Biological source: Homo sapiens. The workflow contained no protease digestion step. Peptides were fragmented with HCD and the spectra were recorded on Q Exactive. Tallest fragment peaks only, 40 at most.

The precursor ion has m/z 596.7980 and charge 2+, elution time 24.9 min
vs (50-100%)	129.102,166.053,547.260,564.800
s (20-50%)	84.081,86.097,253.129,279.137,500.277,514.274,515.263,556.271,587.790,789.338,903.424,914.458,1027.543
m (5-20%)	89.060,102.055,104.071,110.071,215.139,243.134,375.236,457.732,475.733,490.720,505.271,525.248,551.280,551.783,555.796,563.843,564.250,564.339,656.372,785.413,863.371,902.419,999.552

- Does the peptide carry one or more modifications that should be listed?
  Yes. Modification(s): oxidation on M9.

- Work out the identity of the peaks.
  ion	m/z
immonium K-NH3	84.08
immonium L/I	86.10
immonium E	102.06
y1	166.05
a2	215.14
b2	243.13
y2	279.14
b7++	457.73
y7++	475.73
b8-H2O++	505.27
b8++	514.27
prec-CH4SO++	564.80
prec-H2O++	587.79
b5	656.37
b6	785.41
b7	914.46
a8	999.55
b8	1027.54

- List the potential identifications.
  IEREKEELM[Oxidation]
Confidence in the match: 0.99
Lower-ranked matches: none found